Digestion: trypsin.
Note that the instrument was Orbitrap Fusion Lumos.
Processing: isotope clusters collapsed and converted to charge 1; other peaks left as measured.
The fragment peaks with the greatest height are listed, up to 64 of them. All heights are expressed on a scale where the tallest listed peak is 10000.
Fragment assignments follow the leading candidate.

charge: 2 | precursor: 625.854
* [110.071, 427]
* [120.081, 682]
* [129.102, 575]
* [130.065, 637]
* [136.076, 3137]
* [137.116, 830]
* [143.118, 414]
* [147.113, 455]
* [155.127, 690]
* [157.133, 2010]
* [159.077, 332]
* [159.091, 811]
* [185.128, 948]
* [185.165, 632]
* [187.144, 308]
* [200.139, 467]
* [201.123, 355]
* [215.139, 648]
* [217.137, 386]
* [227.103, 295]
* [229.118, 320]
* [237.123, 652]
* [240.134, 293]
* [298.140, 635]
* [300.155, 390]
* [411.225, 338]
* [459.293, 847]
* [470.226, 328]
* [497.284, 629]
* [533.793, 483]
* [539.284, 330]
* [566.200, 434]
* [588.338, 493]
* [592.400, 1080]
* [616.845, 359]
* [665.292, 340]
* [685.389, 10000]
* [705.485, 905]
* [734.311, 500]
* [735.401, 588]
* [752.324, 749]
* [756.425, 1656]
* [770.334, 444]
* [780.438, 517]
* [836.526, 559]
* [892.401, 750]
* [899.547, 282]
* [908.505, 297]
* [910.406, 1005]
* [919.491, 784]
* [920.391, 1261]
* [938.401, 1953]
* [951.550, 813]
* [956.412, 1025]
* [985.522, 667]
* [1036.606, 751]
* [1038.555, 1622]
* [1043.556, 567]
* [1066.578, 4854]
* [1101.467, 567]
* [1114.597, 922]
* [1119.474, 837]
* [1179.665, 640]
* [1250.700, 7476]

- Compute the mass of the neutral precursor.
  A neutral mass of 1249.693 Da follows from (m/z − 1.00728) × 2.

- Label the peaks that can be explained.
  137.12 (y1-H2O) | 155.13 (y1) | 157.13 (a2) | 185.13 (b2) | 300.16 (b3) | 533.79 (y9++) | 592.40 (y5) | 616.85 (p-H2O++) | 705.49 (y6) | 836.53 (y7) | 951.55 (y8) | 1066.58 (y9) | 1179.67 (y10) | 1250.70 (p)

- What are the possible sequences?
  ALDDMISTLK(+8.01)K(+8.01)
Posterior probability: 99%

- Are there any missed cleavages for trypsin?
  Zero.

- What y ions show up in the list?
  y1, y5, y6, y7, y8, y9 and y10.